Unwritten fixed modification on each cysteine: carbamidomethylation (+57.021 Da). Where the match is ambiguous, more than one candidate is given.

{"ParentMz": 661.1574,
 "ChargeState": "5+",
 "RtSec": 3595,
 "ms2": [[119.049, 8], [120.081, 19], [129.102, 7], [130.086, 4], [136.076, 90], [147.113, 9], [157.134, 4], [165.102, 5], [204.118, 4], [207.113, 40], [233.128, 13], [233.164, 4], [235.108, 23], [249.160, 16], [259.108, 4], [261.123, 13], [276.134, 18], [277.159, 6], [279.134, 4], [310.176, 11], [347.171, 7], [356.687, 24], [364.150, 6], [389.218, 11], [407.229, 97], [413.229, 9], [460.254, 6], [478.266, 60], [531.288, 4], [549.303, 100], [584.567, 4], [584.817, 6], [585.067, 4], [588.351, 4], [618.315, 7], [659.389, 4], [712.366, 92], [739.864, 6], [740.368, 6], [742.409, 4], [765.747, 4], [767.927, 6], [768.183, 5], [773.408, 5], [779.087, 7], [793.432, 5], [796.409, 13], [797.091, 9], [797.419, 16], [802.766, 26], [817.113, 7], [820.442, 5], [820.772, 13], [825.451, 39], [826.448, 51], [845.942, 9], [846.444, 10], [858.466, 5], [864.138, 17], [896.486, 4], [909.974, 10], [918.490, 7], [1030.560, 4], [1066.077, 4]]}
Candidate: AYEMALKKYHGWIVQKIFQAALYAAPYK (confidence 99%)
Modifications: none; Theoretical neutral mass: 3300.7522 Da; Error: -0.5 ppm; Cleavages seen: 17 of 27; From protein: Glycolipid transfer protein (GLTP, Q9NZD2); Location: 131-158; Residues whose order the peaks leave open: A1-Y2, M4-H10, G11-W12, K16-I17, F18-Q19
Marked peaks: 147.113: y(1), 310.176: y(2), 407.229: y(3), 204.118: y(3)^2, 478.266: y(4), 549.303: y(5), 712.366: y(6), 356.687: y(6)^2, 825.451: y(7), 413.229: y(7)^2, 896.486: y(8), 235.108: b(2), 364.150: b(3), 618.315: b(10)^2, 739.864: b(12)^2, 796.409: b(13)^2, 845.942: b(14)^2, 909.974: b(15)^2, 1030.560: b(17)^2, 779.087: b(19)^3, 802.766: b(20)^3, 826.448: b(21)^3, 864.138: b(22)^3, 918.490: b(23)^3, 129.102: y(1)-18, 130.086: y(1)-17, 389.218: y(3)-18, 460.254: y(4)-18, 207.113: a(2), 233.128: internal PY-28, 261.123: internal PY, 276.134: internal FQ, 347.171: internal FQA, 120.081: Imm-F, 136.076: Imm-Y, 740.368: b(12)^2 iso1, 846.444: b(14)^2 iso1

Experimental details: Biological source: Homo sapiens. Protease: trypsin. Precursor fragmentation: HCD.